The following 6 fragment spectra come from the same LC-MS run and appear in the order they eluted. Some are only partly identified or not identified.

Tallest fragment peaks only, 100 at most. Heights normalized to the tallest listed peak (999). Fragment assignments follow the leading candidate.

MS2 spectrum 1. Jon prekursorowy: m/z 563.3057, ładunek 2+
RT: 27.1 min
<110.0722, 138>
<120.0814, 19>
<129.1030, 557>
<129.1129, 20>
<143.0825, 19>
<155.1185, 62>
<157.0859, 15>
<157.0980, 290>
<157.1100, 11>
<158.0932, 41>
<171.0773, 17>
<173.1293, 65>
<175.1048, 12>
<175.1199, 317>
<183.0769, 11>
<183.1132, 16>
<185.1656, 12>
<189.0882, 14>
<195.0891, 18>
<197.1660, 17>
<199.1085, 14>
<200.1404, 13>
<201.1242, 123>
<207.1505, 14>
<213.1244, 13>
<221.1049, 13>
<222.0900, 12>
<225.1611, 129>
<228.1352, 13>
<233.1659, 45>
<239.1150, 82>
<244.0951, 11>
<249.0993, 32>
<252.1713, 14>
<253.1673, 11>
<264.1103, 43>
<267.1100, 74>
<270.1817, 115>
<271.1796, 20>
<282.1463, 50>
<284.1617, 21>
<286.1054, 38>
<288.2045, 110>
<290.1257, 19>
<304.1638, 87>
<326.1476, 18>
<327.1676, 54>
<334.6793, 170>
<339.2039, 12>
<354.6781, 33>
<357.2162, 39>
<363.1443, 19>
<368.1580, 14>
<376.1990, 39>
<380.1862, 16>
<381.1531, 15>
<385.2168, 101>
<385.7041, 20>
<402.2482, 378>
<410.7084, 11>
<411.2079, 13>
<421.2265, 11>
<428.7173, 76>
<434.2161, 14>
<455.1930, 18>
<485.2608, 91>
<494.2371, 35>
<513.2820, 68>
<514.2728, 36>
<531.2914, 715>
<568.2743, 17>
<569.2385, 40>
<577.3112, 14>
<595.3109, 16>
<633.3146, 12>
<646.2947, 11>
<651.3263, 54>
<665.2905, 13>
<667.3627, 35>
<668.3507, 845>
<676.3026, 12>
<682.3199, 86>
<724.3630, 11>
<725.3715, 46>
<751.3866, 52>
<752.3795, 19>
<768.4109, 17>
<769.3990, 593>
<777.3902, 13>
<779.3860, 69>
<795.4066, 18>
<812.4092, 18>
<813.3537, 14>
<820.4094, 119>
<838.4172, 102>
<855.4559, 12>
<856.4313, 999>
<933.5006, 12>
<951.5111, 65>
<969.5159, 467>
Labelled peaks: {"y1 +R": 175.1199, "y2 +I": 288.2045, "y3 +N": 402.2482, "y4 +Q(deam)": 531.2914, "y5 +H": 668.3507, "y5^2": 334.6793, "y6 +T": 769.3990, "y7 +S": 856.4313, "y7^2": 428.7173, "y8 +L": 969.5159, "y8^2": 485.2608, "b2 +GV": 157.0980, "b3 +L": 270.1817, "b4 +S": 357.2162, "b7 +THQ(deam)": 724.3630, "b8 +N": 838.4172, "y1-H2O": 157.1100, "y1-NH3": 158.0932, "y2-NH3": 271.1796, "y3-NH3": 385.2168, "y4-H2O": 513.2820, "y5-NH3": 651.3263, "y6-H2O": 751.3866, "y6-NH3": 752.3795, "y6-H2O^2": 376.1990, "y8-H2O": 951.5111, "b3-H2O": 252.1713, "b4-H2O": 339.2039, "b6-H2O": 577.3112, "a2": 129.1030, "int(ST-H2O)": 171.0773, "int(LS-CO)": 173.1293, "int(LS-H2O)": 183.1132, "int(ST)": 189.0882, "int(NI-CO)": 200.1404, "int(LS)": 201.1242, "int(TH-H2O)": 221.1049, "int(NI)": 228.1352, "int(TH)": 239.1150, "int(Q(deam)N)": 244.0951, "int(HQ(deam))": 267.1100, "int(STH)": 326.1476, "int(THQ(deam))": 368.1580, "int(HQ(deam)N)": 381.1531, "int(STHQ(deam))": 455.1930, "int(HQ(deam)NI)": 494.2371, "imm H": 110.0722, "imm R": 129.1129}
Call: GVLSTHQ(deam)NIR
Estimated confidence: almost certain, 98%
Modified residues: deamidation on Q7
Formula: C47H80N16O16
Theoretical neutral mass: 1124.5938 Da
Precursor error: +2.7 ppm
Species: Homo sapiens

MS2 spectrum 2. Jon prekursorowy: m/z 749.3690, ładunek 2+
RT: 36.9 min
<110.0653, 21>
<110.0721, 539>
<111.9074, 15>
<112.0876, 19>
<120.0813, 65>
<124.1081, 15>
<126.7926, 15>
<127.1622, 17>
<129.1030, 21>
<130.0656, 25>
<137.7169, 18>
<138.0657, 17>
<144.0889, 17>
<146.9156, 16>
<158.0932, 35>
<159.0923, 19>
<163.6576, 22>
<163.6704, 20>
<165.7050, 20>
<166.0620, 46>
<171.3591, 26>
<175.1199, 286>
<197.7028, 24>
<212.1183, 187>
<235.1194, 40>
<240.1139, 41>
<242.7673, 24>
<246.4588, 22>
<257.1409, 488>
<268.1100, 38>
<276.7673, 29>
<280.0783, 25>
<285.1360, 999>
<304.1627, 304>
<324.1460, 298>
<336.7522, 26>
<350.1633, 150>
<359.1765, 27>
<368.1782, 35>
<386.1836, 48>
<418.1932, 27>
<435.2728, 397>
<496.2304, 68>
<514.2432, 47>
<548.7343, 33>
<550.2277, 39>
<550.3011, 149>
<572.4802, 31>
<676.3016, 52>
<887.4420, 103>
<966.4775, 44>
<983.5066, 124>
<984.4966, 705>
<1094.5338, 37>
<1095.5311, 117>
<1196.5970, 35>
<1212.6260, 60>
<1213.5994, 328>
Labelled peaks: {"y1 +R": 175.1199, "y3 +FL": 435.2728, "y4 +D": 550.3011, "y7 +HAQ(deam)": 887.4420, "y8 +P": 984.4966, "y10 +TQ": 1213.5994, "b2 +HF": 285.1360, "b3 +T": 386.1836, "b4 +Q": 514.2432, "y1-NH3": 158.0932, "y8-H2O": 966.4775, "y9-H2O": 1094.5338, "y9-NH3": 1095.5311, "b4-H2O": 496.2304, "a2": 257.1409, "int(PH)": 235.1194, "int(PHAQ(deam)D)": 550.2277, "imm H": 110.0721, "imm R-NH3": 112.0876, "imm F": 120.0813}
Call: HFTQPHAQ(deam)DFLR
Estimated confidence: almost certain, 99%
Modified residues: deamidation on Q8
Formula: C68H96N20O19
Theoretical neutral mass: 1496.7161 Da
Precursor error: +4.9 ppm
Species: Homo sapiens

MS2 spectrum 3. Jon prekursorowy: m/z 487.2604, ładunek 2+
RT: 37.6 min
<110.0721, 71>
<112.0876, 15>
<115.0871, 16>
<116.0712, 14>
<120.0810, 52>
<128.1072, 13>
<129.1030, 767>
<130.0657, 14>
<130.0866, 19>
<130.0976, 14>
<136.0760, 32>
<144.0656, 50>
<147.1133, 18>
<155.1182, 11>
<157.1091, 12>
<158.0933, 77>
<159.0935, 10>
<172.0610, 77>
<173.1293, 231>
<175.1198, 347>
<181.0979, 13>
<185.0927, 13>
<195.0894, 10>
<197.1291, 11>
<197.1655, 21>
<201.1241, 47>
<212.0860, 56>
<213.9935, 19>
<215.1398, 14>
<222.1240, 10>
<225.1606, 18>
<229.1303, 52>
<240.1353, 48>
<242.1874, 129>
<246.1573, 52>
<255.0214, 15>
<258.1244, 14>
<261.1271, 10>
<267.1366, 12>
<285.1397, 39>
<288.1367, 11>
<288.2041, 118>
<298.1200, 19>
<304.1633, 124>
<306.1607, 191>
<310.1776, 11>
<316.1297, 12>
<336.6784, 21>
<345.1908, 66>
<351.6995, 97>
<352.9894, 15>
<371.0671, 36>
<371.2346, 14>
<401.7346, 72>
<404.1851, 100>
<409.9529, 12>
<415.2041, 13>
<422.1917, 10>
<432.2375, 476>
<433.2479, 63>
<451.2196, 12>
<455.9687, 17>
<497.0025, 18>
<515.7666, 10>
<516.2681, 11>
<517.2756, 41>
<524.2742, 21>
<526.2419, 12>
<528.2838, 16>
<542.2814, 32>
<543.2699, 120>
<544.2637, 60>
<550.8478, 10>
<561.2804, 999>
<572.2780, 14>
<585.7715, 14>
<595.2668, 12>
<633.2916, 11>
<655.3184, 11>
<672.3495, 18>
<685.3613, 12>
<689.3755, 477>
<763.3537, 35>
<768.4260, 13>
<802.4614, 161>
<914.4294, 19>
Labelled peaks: {"y1 +R": 175.1198, "y2 +A": 246.1573, "y3 +W": 432.2375, "y4 +E": 561.2804, "y5 +K": 689.3755, "y5^2": 345.1908, "y6 +L": 802.4614, "y6^2": 401.7346, "b1 +(ac)-E": 172.0610, "b4 +LKE": 542.2814, "y1-H2O": 157.1091, "y1-NH3": 158.0933, "y2-NH3": 229.1303, "y4-H2O": 543.2699, "y5-NH3": 672.3495, "y5-NH3^2": 336.6784, "b2-H2O": 267.1366, "b4-H2O": 524.2742, "a1": 144.0656, "int(LK)": 242.1874, "int(WA)": 258.1244, "int(EW-CO)": 288.1367, "int(EW-H2O)": 298.1200, "int(EW)": 316.1297, "imm R-NH3": 112.0876, "imm W": 159.0935}
Call: (ac)-ELKEWAR
Estimated confidence: almost certain, 99%
Modified residues: acetylation on the N-terminus
Formula: C44H68N12O13
Theoretical neutral mass: 972.5029 Da
Precursor error: +3.5 ppm
Species: Homo sapiens

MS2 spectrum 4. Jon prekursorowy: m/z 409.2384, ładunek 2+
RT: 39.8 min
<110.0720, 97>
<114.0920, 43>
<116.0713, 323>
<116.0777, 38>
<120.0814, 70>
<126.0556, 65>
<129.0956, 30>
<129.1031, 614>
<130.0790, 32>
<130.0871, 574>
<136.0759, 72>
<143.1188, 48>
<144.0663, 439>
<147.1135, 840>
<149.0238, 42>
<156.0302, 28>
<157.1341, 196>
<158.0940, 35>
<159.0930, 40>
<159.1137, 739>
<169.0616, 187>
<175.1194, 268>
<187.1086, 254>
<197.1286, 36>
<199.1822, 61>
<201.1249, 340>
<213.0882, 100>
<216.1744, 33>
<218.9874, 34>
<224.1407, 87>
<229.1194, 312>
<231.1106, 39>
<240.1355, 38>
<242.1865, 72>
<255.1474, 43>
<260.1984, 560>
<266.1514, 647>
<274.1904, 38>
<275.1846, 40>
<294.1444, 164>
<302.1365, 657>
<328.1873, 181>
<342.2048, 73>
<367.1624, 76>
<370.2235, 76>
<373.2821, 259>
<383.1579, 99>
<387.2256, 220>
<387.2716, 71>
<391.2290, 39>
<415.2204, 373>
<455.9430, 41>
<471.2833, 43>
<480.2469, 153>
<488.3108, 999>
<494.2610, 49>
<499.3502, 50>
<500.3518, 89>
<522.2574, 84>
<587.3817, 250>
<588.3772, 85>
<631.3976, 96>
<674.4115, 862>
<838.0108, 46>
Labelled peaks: {"y1 +K": 147.1135, "y2 +I": 260.1984, "y3 +I": 373.2821, "y4 +D": 488.3108, "y5 +V": 587.3817, "y6 +S": 674.4115, "b1 +(ac)-T": 144.0663, "y1-H2O": 129.1031, "y1-NH3": 130.0871, "y2-H2O": 242.1865, "y4-NH3": 471.2833, "b2-H2O": 213.0882, "a1": 116.0713, "int(SV-CO)": 159.1137, "int(SV)": 187.1086, "int(DI-CO)": 201.1249, "int(DI)": 229.1194, "int(SVD)": 302.1365, "int(VDI)": 328.1873, "int(DII)": 342.2048, "int(SVDI)": 415.2204}
Call: (ac)-TSVDIIK
Estimated confidence: more likely than not, 80%
Next best: (ac)-TSVDILK (less likely, 15%)
The sequence fits with Ile and with Leu.

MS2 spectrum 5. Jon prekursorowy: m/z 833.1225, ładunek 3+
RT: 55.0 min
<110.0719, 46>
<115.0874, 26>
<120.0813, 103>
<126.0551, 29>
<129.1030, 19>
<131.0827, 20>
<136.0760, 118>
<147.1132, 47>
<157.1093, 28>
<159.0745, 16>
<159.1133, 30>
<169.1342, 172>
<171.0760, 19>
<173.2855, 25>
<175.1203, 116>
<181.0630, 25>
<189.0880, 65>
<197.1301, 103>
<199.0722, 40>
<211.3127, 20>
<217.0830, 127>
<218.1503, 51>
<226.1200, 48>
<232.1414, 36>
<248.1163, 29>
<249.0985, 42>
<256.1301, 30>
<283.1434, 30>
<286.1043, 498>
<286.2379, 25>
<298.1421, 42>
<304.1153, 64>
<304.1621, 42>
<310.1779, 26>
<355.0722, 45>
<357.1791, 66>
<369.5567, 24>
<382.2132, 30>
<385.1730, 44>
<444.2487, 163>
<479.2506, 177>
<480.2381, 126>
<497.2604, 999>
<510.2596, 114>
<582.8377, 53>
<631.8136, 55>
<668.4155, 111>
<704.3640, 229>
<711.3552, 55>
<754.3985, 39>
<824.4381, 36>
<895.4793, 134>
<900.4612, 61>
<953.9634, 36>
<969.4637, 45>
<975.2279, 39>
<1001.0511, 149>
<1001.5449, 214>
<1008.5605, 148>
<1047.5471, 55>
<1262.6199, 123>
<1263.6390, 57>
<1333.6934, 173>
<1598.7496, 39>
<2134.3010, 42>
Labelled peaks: {"y1 +R": 175.1203, "y2 +G": 232.1414, "y4 +QH": 497.2604, "y6 +VD": 711.3552, "y7 +L": 824.4381, "y8 +A": 895.4793, "y9 +I": 1008.5605, "y10^2 +R": 582.8377, "b2 +SA": 159.0745, "b3 +P": 256.1301, "b13": 1333.6934, "b19^2": 1001.0511, "y1-H2O": 157.1093, "y4-H2O": 479.2506, "y4-NH3": 480.2381, "a2": 131.0827, "imm H": 110.0719, "imm F": 120.0813, "b19^2 iso1": 1001.5449}
Call: SAPVFTRALAFGDRIALVDQHGR
Estimated confidence: highly likely, 90%
Modified residues: none
Formula: C111H177N35O31
Theoretical neutral mass: 2496.3350 Da
Precursor error: +4.3 ppm
Species: Homo sapiens

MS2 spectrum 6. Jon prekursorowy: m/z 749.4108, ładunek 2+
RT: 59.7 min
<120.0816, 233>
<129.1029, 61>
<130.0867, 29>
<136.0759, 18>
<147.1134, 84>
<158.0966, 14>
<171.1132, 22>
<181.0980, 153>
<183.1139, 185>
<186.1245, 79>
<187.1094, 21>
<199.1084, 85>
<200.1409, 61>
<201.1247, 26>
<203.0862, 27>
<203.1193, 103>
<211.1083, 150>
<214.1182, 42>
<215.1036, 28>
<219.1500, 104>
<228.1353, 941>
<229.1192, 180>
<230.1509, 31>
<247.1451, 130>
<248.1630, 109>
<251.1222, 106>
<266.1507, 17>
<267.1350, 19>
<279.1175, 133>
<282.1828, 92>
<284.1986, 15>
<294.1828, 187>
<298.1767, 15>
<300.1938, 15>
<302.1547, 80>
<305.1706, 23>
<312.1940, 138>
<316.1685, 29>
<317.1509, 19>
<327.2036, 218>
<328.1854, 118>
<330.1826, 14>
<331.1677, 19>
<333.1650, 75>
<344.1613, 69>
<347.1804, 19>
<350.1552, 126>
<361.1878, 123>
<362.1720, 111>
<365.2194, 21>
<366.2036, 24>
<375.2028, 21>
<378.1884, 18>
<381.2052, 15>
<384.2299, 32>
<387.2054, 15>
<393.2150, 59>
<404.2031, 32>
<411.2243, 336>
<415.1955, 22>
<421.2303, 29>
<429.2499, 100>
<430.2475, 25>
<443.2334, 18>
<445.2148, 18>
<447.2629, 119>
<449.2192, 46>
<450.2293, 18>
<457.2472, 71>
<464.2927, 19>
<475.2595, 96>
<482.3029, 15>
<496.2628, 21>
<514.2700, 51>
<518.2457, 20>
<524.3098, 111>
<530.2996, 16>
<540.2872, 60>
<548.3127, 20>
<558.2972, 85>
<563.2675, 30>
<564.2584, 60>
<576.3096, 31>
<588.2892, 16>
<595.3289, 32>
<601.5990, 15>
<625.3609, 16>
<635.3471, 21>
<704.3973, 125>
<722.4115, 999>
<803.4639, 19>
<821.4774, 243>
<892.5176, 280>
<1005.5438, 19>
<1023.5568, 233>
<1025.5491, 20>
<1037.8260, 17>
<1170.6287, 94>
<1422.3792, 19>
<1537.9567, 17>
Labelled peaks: {"y1 +K": 147.1134, "y2 +T": 248.1630, "y3 +Y": 411.2243, "y4 +I": 524.3098, "y5 +T": 625.3609, "y6 +P": 722.4115, "y7 +V": 821.4774, "y8 +A": 892.5176, "y9 +M": 1023.5568, "y10 +F": 1170.6287, "y11^2 +V": 635.3471, "b2 +IN(deam)": 229.1192, "b3 +V": 328.1854, "b4 +F": 475.2595, "y1-H2O": 129.1029, "y1-NH3": 130.0867, "y2-H2O": 230.1509, "y3-H2O": 393.2150, "y6-H2O": 704.3973, "y7-H2O": 803.4639, "y9-H2O": 1005.5438, "b2-H2O": 211.1083, "b4-H2O": 457.2472, "b5-H2O": 588.2892, "a2": 201.1247, "a3": 300.1938, "a4": 447.2629, "int(AV)": 171.1132, "int(PT-H2O)": 181.0980, "int(N(deam)V-CO)": 187.1094, "int(PT)": 199.1084, "int(MA)": 203.0862, "int(N(deam)V)": 215.1036, "int(VF-CO)": 219.1500, "int(VF)": 247.1451, "int(FM-CO)": 251.1222, "int(FM)": 279.1175, "int(PTI-H2O)": 294.1828, "int(VPT)": 298.1767, "int(MAV)": 302.1547, "int(PTI)": 312.1940, "int(FMA)": 350.1552, "int(N(deam)VF)": 362.1720, "int(VFM)": 378.1884, "imm F": 120.0816, "imm Y": 136.0759}
Call: IN(deam)VFMAVPTIYTK
Estimated confidence: more likely than not, 70%
Next best: INVFMAVPTIYTK with an M+1 precursor (less likely, 25%)
A deamidated peptide is hard to tell from a heavier isotope of the unmodified one.
Species: Homo sapiens

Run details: The biological material was derived from Homo sapiens. Proteolysis: trypsin. Fragmented by HCD.